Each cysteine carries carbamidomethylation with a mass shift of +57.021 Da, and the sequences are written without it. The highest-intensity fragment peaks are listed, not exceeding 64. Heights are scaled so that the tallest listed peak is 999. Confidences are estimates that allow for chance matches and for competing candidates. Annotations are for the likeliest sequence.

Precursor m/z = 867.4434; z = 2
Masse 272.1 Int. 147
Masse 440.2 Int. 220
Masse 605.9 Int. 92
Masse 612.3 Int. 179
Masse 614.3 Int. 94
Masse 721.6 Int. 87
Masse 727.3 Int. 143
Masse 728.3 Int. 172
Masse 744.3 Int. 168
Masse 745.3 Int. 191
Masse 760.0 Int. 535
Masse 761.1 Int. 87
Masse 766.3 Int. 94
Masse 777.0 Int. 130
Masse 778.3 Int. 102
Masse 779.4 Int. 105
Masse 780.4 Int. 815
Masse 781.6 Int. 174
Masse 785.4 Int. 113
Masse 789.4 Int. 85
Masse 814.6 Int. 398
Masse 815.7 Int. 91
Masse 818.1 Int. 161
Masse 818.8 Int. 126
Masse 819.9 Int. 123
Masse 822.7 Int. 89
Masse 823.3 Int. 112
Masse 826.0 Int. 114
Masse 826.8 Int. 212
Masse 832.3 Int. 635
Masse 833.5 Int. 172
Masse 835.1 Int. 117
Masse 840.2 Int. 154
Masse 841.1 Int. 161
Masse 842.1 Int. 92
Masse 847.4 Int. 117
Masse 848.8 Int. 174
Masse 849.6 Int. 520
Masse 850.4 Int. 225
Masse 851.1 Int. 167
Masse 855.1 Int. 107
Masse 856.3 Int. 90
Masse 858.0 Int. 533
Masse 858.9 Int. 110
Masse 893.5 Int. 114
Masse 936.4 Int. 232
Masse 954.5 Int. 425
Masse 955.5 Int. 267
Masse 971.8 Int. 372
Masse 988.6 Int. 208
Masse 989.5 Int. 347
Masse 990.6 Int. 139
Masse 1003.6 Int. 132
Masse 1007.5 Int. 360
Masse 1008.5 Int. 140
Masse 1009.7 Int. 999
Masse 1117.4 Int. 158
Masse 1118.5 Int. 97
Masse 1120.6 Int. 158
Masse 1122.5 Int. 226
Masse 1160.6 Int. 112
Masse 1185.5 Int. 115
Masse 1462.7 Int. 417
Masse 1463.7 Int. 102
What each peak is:
272.1	y2
612.3	y6
780.4	y8
893.5	y9
1007.5	y11
1120.6	y12
1463.7	y15
789.4	y17^2
818.1	y18^2
614.3	b7
727.3	b8
954.5	b11
1122.5	b13
1462.7	b17
766.3	b9-H2O
823.3	b10-H2O
936.4	b11-H2O
858.0	parent-H2O^2
781.6	y8 iso1
955.5	b11 iso1
1008.5	y11 iso1
Likeliest peptide: VGGGDVEIGGLPAPAGDPR [99%]
Elemental formula: C74H120N22O26 | Precursor mass error: -1.2 ppm | Matched intensity: 36% | Cleavages seen: 9 of 18 | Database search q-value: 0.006

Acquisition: Proteins were subjected to digestion with trypsin. Fragmented by CID. Fragment m/z values are accurate only to about 0.5.